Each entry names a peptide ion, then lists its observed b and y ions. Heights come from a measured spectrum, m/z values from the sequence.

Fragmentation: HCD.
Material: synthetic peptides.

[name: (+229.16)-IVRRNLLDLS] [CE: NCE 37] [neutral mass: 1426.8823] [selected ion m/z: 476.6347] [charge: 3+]
mz:106.050 int:4117 = y1
mz:219.134 int:1176 = y2
mz:343.254 int:1176 = b1
mz:377.766 int:588 = b4(2+)
mz:434.788 int:1176 = b5(2+)
mz:491.330 int:2353 = b6(2+)
mz:547.872 int:3528 = b7(2+)
mz:605.385 int:9999 = b8(2+)

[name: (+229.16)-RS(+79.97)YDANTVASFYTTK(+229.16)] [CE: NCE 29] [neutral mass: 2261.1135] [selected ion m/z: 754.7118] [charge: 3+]
mz:376.276 int:5000 = y1
mz:416.184 int:3000 = b4(2+)
mz:451.702 int:1100 = b5(2+)
mz:477.323 int:5600 = y2
mz:508.724 int:2700 = b6(2+)
mz:553.270 int:400 = b2
mz:559.247 int:2199 = b7(2+)
mz:578.371 int:9501 = y3
mz:608.782 int:2600 = b8(2+)
mz:644.300 int:8500 = b9(2+)
mz:687.816 int:1800 = b10(2+)
mz:716.388 int:1500 = y11(2+)
mz:741.434 int:9999 = y4
mz:761.350 int:1600 = b11(2+)
mz:842.882 int:1700 = b12(2+)
mz:888.503 int:3501 = y5
mz:975.535 int:5200 = y6
mz:1046.572 int:4899 = y7
mz:1431.768 int:500 = y11

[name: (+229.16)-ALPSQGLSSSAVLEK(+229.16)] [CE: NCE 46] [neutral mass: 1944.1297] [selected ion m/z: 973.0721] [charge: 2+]
mz:301.207 int:9999 = b1
mz:376.276 int:1999 = y1
mz:414.291 int:3601 = b2
mz:505.318 int:1200 = y2
mz:511.344 int:200 = b3
mz:598.376 int:400 = b4
mz:618.402 int:1000 = y3
mz:717.471 int:400 = y4
mz:726.435 int:400 = b5
mz:783.456 int:700 = b6
mz:788.508 int:200 = y5
mz:875.540 int:200 = y6
mz:896.540 int:200 = b7
mz:962.572 int:100 = y7
mz:1049.604 int:200 = y8

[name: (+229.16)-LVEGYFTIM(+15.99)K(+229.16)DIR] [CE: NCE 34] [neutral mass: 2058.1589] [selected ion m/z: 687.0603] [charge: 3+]
mz:175.119 int:1100 = y1
mz:288.203 int:9999 = y2
mz:343.254 int:1000 = b1
mz:403.230 int:100 = y3
mz:442.323 int:600 = b2
mz:571.365 int:600 = b3
mz:628.387 int:400 = b4
mz:634.865 int:100 = y8(2+)
mz:744.908 int:300 = y10(2+)
mz:791.450 int:700 = b5
mz:809.429 int:200 = y11(2+)
mz:858.963 int:300 = y12(2+)
mz:886.489 int:2700 = b11(2+)
mz:938.518 int:400 = b6
mz:943.031 int:200 = b12(2+)
mz:1039.566 int:200 = b7

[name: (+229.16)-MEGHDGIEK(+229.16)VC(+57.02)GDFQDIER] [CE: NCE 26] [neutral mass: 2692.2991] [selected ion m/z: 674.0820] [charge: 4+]
mz:175.119 int:1300 = y1
mz:304.162 int:300 = y2
mz:342.670 int:6601 = b4(2+)
mz:400.184 int:9999 = b5(2+)
mz:404.203 int:300 = y6(2+)
mz:417.246 int:2500 = y3
mz:428.695 int:6899 = b6(2+)
mz:485.237 int:4799 = b7(2+)
mz:485.927 int:7299 = b9(3+)
mz:490.253 int:1999 = b2
mz:518.950 int:7597 = b10(3+)
mz:532.273 int:1400 = y4
mz:547.275 int:2099 = b3
mz:549.758 int:3000 = b8(2+)
mz:570.243 int:900 = y9(2+)
mz:572.293 int:3999 = b11(3+)
mz:591.301 int:1400 = b12(3+)
mz:629.643 int:3899 = b13(3+)
mz:660.331 int:1600 = y5
mz:678.666 int:1700 = b14(3+)
mz:684.334 int:1300 = b4
mz:716.351 int:400 = y16(3+)
mz:721.352 int:1300 = b15(3+)
mz:728.387 int:600 = b9(2+)
mz:735.358 int:3798 = y17(3+)
mz:759.694 int:3701 = b16(3+)
mz:777.921 int:1100 = b10(2+)
mz:797.389 int:700 = b17(3+)
mz:798.406 int:3300 = y11(2+)
mz:807.400 int:1700 = y6
mz:840.403 int:400 = b18(3+)
mz:862.927 int:7597 = y12(2+)
mz:919.469 int:1300 = y13(2+)
mz:922.427 int:400 = y7
mz:947.980 int:5097 = y14(2+)
mz:979.448 int:1999 = y8
mz:1005.494 int:4599 = y15(2+)
mz:1139.479 int:1500 = y9
mz:1238.547 int:700 = y10

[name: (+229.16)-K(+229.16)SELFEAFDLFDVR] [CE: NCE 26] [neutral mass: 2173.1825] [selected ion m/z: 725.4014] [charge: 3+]
mz:175.119 int:400 = y1
mz:274.187 int:6498 = y2
mz:389.214 int:100 = y3
mz:402.255 int:500 = b3(2+)
mz:458.797 int:500 = b4(2+)
mz:532.331 int:700 = b5(2+)
mz:536.283 int:100 = y4
mz:596.853 int:1500 = b6(2+)
mz:632.371 int:1000 = b7(2+)
mz:649.367 int:1000 = y5
mz:705.905 int:600 = b8(2+)
mz:763.419 int:3000 = b9(2+)
mz:819.961 int:900 = b10(2+)
mz:893.495 int:300 = b11(2+)
mz:911.462 int:300 = y7
mz:951.008 int:9999 = b12(2+)
mz:982.499 int:500 = y8
mz:1000.543 int:300 = b13(2+)
mz:1111.542 int:200 = y9
mz:1371.694 int:200 = y11

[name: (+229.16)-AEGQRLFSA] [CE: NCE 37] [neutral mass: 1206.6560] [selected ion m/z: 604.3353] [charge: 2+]
mz:177.087 int:5068 = y2
mz:301.207 int:5615 = b1
mz:324.155 int:1369 = y3
mz:386.219 int:9999 = b5(2+)
mz:430.250 int:9042 = b2
mz:442.761 int:1644 = b6(2+)
mz:487.271 int:2739 = b3
mz:516.295 int:3425 = b7(2+)
mz:559.811 int:4108 = b8(2+)
mz:593.341 int:685 = y5
mz:615.330 int:4245 = b4
mz:721.399 int:685 = y6
mz:778.421 int:5888 = y7
mz:907.463 int:3425 = y8

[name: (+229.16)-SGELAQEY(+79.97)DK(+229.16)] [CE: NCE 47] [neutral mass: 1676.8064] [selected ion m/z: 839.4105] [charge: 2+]
mz:317.202 int:2700 = b1
mz:374.224 int:2900 = b2
mz:376.276 int:5600 = y1
mz:491.303 int:900 = y2
mz:503.266 int:9999 = b3
mz:616.350 int:3798 = b4
mz:687.387 int:1899 = b5
mz:734.332 int:300 = y3
mz:815.446 int:900 = b6
mz:944.489 int:400 = b7

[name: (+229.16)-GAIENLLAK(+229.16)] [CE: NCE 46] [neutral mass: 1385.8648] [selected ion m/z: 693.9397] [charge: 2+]
mz:287.192 int:5097 = b1
mz:358.229 int:9999 = b2
mz:376.276 int:3300 = y1
mz:447.313 int:3000 = y2
mz:471.313 int:4499 = b3
mz:560.397 int:1800 = y3
mz:600.355 int:6098 = b4
mz:673.481 int:600 = y4
mz:714.398 int:8998 = b5
mz:787.524 int:300 = y5
mz:827.482 int:2600 = b6
mz:916.567 int:200 = y6
mz:940.567 int:600 = b7
mz:1011.604 int:200 = b8

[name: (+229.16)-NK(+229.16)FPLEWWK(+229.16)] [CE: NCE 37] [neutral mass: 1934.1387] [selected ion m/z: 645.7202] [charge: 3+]
mz:344.213 int:900 = b1
mz:351.239 int:3701 = b2(2+)
mz:376.276 int:6601 = y1
mz:424.773 int:9198 = b3(2+)
mz:473.300 int:1800 = b4(2+)
mz:529.842 int:5097 = b5(2+)
mz:562.355 int:6699 = y2
mz:594.363 int:9999 = b6(2+)
mz:687.403 int:3000 = b7(2+)
mz:701.471 int:1100 = b2
mz:748.434 int:5400 = y3
mz:780.442 int:900 = b8(2+)
mz:796.474 int:1200 = y8(2+)
mz:848.539 int:1899 = b3
mz:877.477 int:4599 = y4
mz:945.592 int:300 = b4
mz:990.561 int:1400 = y5
mz:1058.676 int:500 = b5
mz:1087.614 int:4799 = y6
mz:1187.719 int:1500 = b6
mz:1234.682 int:900 = y7
mz:1373.798 int:500 = b7

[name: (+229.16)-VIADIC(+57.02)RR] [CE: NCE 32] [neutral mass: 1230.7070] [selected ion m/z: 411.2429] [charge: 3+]
mz:166.114 int:200 = y2(2+)
mz:175.119 int:2600 = y1
mz:246.129 int:300 = y3(2+)
mz:302.671 int:9999 = y4(2+)
mz:329.239 int:2300 = b1
mz:331.220 int:100 = y2
mz:360.185 int:200 = y5(2+)
mz:395.703 int:200 = y6(2+)
mz:442.323 int:2500 = b2
mz:452.245 int:1100 = y7(2+)
mz:491.251 int:500 = y3
mz:513.360 int:1500 = b3
mz:529.305 int:500 = b7(2+)
mz:604.335 int:200 = y4
mz:628.387 int:8300 = b4
mz:741.471 int:300 = b5
mz:790.399 int:200 = y6
mz:901.501 int:100 = b6
mz:903.483 int:200 = y7

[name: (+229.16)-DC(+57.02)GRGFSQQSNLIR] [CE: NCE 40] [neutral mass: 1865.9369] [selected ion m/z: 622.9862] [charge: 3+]
mz:175.119 int:9677 = y1
mz:288.203 int:1398 = y2
mz:345.197 int:2795 = b1
mz:359.679 int:1290 = b4(2+)
mz:388.190 int:323 = b5(2+)
mz:401.287 int:752 = y3
mz:461.724 int:752 = b6(2+)
mz:505.228 int:2151 = b2
mz:515.330 int:1075 = y4
mz:562.249 int:1290 = b3
mz:569.269 int:2903 = b8(2+)
mz:602.362 int:3117 = y5
mz:633.298 int:2473 = b9(2+)
mz:653.355 int:107 = y11(2+)
mz:676.814 int:2795 = b10(2+)
mz:681.865 int:323 = y12(2+)
mz:718.350 int:107 = b4
mz:730.421 int:2688 = y6
mz:733.836 int:9999 = b11(2+)
mz:761.881 int:5375 = y13(2+)
mz:790.378 int:1505 = b12(2+)
mz:846.920 int:1075 = b13(2+)
mz:858.479 int:1505 = y7
mz:922.440 int:215 = b6
mz:945.511 int:2688 = y8
mz:1009.472 int:215 = b7
mz:1092.580 int:752 = y9
mz:1137.531 int:215 = b8
mz:1149.601 int:2258 = y10
mz:1265.589 int:107 = b9
mz:1466.664 int:215 = b11

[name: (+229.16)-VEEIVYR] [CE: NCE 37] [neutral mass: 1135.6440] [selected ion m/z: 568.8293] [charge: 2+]
mz:175.119 int:7299 = y1
mz:329.239 int:1600 = b1
mz:338.182 int:1000 = y2
mz:437.251 int:500 = y3
mz:458.281 int:2300 = b2
mz:550.335 int:2400 = y4
mz:587.324 int:9999 = b3
mz:679.377 int:1899 = y5
mz:700.408 int:9501 = b4
mz:799.476 int:5200 = b5
mz:808.420 int:2500 = y6

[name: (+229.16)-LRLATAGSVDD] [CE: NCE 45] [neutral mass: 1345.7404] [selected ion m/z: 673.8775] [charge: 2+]
mz:134.045 int:6000 = y1
mz:249.072 int:9398 = y2
mz:343.254 int:4199 = b1
mz:348.140 int:300 = y3
mz:392.766 int:2800 = b5(2+)
mz:428.284 int:3200 = b6(2+)
mz:456.795 int:9999 = b7(2+)
mz:499.355 int:3100 = b2
mz:500.311 int:5200 = b8(2+)
mz:549.845 int:500 = b9(2+)
mz:607.359 int:1899 = b10(2+)
mz:612.439 int:600 = b3
mz:683.477 int:800 = b4
mz:784.524 int:1899 = b5
mz:855.561 int:1100 = b6
mz:912.583 int:3401 = b7
mz:999.615 int:2400 = b8